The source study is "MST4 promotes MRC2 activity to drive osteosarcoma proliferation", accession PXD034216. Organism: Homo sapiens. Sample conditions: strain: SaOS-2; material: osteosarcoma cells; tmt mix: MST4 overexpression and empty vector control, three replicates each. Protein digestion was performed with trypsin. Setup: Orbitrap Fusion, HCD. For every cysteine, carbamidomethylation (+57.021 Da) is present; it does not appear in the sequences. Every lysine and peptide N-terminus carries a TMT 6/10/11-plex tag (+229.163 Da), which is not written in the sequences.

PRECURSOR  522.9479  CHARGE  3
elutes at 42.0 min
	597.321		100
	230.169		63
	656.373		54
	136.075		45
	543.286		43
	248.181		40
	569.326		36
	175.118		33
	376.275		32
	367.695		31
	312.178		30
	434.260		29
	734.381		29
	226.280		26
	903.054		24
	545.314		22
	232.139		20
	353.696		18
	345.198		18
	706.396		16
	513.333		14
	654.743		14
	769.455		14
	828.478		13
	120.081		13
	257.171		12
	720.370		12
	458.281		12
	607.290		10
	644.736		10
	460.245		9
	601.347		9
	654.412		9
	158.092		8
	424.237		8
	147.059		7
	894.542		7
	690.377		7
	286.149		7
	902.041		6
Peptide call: FGYHIIM[Oxidation]VEGR, 0.99
Modified residues: oxidation on M7
Molecular formula: C69[13C]4H112N17[15N]O18S
Bonds covered: 8 of 10
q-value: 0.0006
Protein match: Peptidyl-prolyl cis-trans isomerase NIMA-interacting 4 (PIN4, Q9Y237)
Species: Homo sapiens
Precursor neutral mass: 1565.822 Da
Order not shown by the fragments: F1-G2, V8-E9
Fragment ions: 120.08 Imm-F, 136.08 Imm-Y, 158.09 y1-NH3, 175.12 y1, 230.17 intact tag, 232.14 y2, 367.70 b4 2+, 424.24 b5 2+, 434.26 b2, 460.25 y4, 543.29 y5-CH4SO, 569.33 a3, 597.32 b3, 607.29 y5, 656.37 y6-CH4SO, 720.37 y6, 734.38 b4, 769.46 y7-CH4SO